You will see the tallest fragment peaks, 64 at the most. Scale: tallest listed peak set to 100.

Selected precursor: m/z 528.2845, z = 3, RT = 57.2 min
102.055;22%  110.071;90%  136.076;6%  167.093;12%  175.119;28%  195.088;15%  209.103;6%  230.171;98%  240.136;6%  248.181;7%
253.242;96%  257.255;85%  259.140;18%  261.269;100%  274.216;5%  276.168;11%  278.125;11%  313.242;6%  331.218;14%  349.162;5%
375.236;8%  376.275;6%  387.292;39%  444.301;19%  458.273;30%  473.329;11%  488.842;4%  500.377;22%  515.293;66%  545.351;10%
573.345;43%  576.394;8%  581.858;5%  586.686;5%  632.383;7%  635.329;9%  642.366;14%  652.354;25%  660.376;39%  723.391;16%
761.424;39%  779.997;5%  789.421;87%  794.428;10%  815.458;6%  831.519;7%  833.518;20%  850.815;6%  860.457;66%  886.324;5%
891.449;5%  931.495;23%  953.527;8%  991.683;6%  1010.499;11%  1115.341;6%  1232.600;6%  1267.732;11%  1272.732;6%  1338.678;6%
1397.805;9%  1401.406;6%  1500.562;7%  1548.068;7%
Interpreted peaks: y1 = 175.119, y2 = 276.168, y3 = 375.236, y4 = 458.273, y5 = 515.293, y6 = 652.354, y7 = 723.391, y8 = 794.428, y10 = 1010.499, b1 = 331.218, b2 = 444.301, b3 = 573.345, b4 = 660.376, b5 = 789.421, b6 = 860.457, b7 = 931.495, y2-NH3 = 259.140, y6-NH3 = 635.329, b4-H2O = 642.366, a3 = 545.351, a4 = 632.383, a5 = 761.424, HG-CO internal = 167.093, HG internal = 195.088, AH internal = 209.103, GT[Dehydrated]V internal = 240.136, HGT[Dehydrated] internal = 278.125, AHGT[Dehydrated] internal = 349.162, E immonium = 102.055, H immonium = 110.071, whole tag = 230.171
Peptide call: [TMT6plex]-TIESEAAHGT[Dehydrated]VTR [probable]
Mods: a TMT 6/10/11-plex tag on the N-terminus and dehydration on T10
Molecular formula: C64[13C]4H112N19[15N]O23
Bonds covered: 12 of 12
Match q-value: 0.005
Order not shown by the fragments: none

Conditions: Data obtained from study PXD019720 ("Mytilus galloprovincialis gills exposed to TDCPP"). The sample was sourced from Mytilus galloprovincialis. Proteolytic enzyme: trypsin. Mass spectrometer: LTQ Orbitrap Elite.